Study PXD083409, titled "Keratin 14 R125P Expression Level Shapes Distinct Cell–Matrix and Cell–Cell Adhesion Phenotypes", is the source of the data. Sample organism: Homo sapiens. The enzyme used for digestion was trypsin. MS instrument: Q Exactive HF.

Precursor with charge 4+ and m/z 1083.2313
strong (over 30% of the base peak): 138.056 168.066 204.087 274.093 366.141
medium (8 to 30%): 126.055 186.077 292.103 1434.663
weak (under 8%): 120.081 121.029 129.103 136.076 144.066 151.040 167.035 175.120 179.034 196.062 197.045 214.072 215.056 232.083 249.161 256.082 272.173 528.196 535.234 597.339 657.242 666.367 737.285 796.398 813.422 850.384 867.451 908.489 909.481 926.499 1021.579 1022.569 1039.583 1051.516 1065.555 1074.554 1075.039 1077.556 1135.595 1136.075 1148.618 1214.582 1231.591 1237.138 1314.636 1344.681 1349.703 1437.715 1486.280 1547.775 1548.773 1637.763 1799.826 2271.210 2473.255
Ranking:
* IESINQQLLPLGNISDNMDR carrying about 2060 Da of N-glycan of unsettled composition (prob. 90%)
Assigned peaks:
175.120 y_1 +R
535.234 y_4 +NMD
737.285 y_6 +SD
850.384 y_7 +I
1231.591 y_11
1344.681 y_12 +L
813.422 b_7
926.499 b_8 +L
1039.583 b_9 +L
796.398 b_7-NH3
908.489 b_8-H2O
909.481 b_8-NH3
1021.579 b_9-H2O
1022.569 b_9-NH3
138.056 HexNAc fragment oxonium
144.066 HexNAc fragment oxonium
168.066 HexNAc-2H2O oxonium
186.077 HexNAc-H2O oxonium
204.087 HexNAc oxonium
274.093 NeuAc-H2O oxonium
292.103 NeuAc oxonium
366.141 HexHexNAc oxonium
528.196 Hex2HexNAc oxonium
657.242 HexHexNAcNeuAc oxonium
1135.595 Y0++
1237.138 Y1++
2473.255 Y1